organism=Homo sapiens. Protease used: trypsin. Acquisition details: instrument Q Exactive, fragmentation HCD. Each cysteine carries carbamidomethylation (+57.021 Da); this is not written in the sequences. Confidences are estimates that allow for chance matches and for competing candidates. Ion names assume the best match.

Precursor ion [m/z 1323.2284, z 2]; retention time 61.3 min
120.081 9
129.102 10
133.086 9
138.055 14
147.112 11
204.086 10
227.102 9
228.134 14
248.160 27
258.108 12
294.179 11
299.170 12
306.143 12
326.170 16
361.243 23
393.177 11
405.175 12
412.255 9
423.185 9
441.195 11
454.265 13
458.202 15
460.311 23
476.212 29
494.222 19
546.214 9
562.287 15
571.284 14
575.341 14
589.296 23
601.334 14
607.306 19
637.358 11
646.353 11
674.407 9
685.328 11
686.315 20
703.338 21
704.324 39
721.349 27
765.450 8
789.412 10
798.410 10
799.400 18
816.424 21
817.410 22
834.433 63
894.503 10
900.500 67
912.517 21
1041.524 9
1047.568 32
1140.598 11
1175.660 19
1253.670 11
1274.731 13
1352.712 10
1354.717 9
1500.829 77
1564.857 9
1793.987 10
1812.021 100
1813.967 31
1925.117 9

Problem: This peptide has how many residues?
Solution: 24 residues.

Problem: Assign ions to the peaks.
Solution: [(120.08, "immonium F"), (129.10, "y(1)-H2O+"), (147.11, "y(1)+"), (227.10, "internal-PE"), (228.13, "internal-LN"), (248.16, "y(2)+"), (258.11, "b(3)-H2O+"), (299.17, "internal-ALN"), (306.14, "internal-SFA"), (326.17, "internal-PEV"), (361.24, "y(3)+"), (393.18, "internal-SSFA"), (405.18, "b(4)-H2O+"), (412.26, "internal-ALNL"), (423.19, "b(4)+"), (441.20, "internal-PEVD"), (454.27, "internal-PEVK"), (460.31, "y(4)+"), (476.21, "b(5)-H2O+"), (494.22, "b(5)+"), (575.34, "y(5)+"), (589.30, "b(6)-H2O+"), (601.33, "internal-PEVKF"), (607.31, "b(6)+"), (637.36, "internal-PTLPEV"), (674.41, "y(6)+"), (703.34, "b(7)-H2O+"), (704.32, "b(7)-NH3+"), (721.35, "b(7)+"), (816.42, "b(8)-H2O+"), (817.41, "b(8)-NH3+"), (834.43, "b(8)+"), (900.50, "y(8)+"), (1047.57, "y(9)+"), (1175.66, "y(10)+"), (1274.73, "y(11)+"), (1500.83, "y(13)+"), (1793.99, "y(16)-H2O+"), (1812.02, "y(16)+")]

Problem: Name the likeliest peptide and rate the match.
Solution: TSSFALNLPTLPEVKFPEVDVLTK (99%)

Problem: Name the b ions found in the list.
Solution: b4, b5, b6, b7 and b8.

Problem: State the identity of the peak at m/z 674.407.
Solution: m/z 674.407 is due to y(6)+, that is, the last 6 residues (VDVLTK), charge 1+.

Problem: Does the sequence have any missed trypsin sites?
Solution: It contains 1, located after K15.